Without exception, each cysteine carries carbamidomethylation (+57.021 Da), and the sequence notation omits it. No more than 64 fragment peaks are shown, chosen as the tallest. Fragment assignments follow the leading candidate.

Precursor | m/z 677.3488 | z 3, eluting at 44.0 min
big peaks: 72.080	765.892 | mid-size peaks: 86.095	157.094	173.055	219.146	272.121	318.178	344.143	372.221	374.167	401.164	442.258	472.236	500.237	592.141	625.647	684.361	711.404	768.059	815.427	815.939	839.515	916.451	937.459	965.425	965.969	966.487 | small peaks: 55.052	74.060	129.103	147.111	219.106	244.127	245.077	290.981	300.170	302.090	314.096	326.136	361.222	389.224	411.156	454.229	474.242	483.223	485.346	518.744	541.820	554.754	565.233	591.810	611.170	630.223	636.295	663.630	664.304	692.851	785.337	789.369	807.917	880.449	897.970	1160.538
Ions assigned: 147.111 is y1 +K; 74.060 is y1++; 372.221 is y3 +PQ; 711.404 is y6 +PLE; 684.361 is y12++; 765.892 is y13++ +Y; 815.427 is y14++ +V; 937.459 is y16++ +DE; 965.969 is y17++ +G; 157.094 is b2 +VG; 272.121 is b3 +D; 401.164 is b4 +E; 500.237 is b5 +V; 129.103 is a2; 244.127 is a3; 472.236 is a5; 173.055 is internal GD; 245.077 is internal DE; 326.136 is internal DEV-H2O; 344.143 is internal DEV; 72.080 is immonium V; 86.095 is immonium L/I
Plausible peptides:
- VGDEVYGDINEKPLEPQK - 0.90
Modifications: none | Molecular formula: C89H140N22O32 | Calculated monoisotopic mass: 2029.0004 Da | Cleavages seen: 9 of 17 | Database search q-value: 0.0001 | Observed mass: 2029.025 Da | Stretches of unproven order: G7-K12, P13-E15, P16-Q17

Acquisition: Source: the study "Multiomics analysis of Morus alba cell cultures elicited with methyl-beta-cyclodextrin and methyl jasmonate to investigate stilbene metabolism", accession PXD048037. Organism(s): Morus alba. Sample conditions: material: suspension culture cells; extract: total protein, phenol extraction, tryptic digest. Protease: trypsin. Spectra were acquired by CID fragmentation; the instrument was 6550 iFunnel Q-TOF LC/MS.